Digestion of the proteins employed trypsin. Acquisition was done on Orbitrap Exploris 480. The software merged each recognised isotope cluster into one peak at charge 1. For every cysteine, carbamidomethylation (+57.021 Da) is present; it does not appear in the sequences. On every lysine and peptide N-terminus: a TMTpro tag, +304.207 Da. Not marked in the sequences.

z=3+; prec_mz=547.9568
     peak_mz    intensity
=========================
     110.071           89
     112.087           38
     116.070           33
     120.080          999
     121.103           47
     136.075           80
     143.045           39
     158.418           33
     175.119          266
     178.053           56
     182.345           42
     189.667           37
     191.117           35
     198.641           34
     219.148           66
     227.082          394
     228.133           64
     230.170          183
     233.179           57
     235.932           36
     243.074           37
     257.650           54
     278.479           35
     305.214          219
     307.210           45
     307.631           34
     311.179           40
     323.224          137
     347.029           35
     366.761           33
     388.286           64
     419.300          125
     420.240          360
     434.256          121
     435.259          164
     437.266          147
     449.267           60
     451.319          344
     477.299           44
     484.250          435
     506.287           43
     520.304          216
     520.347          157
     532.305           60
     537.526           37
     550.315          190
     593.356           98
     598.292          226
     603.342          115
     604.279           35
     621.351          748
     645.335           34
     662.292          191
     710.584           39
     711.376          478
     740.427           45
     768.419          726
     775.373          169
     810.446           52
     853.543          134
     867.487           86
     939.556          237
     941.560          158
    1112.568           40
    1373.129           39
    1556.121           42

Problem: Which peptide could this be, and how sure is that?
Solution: GSTAFVLNPM(+15.99)ER
Probability correct: 0.99
Also possible: none

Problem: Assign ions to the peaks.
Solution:
imm. F	120.08
b4	621.35
b5	768.42
y6-CH4SO	711.38
y4-CH4SO	484.25
y1	175.12
y5-CH4SO	598.29
cleaved tag	305.21
y5	662.29
b3	550.32
y6	775.37
b4-H2O	603.34
a4	593.36
b6	867.49
b2	449.27
b3-H2O	532.31
y7-CH4SO	810.45
a5	740.43
imm. R-NH3	112.09

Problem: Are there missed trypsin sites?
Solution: There are none.

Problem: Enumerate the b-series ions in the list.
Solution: b2, b3, b4, b5 and b6.

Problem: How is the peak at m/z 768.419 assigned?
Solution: m/z 768.419 represents b5, namely the first 5 residues (GSTAF), charge 1+.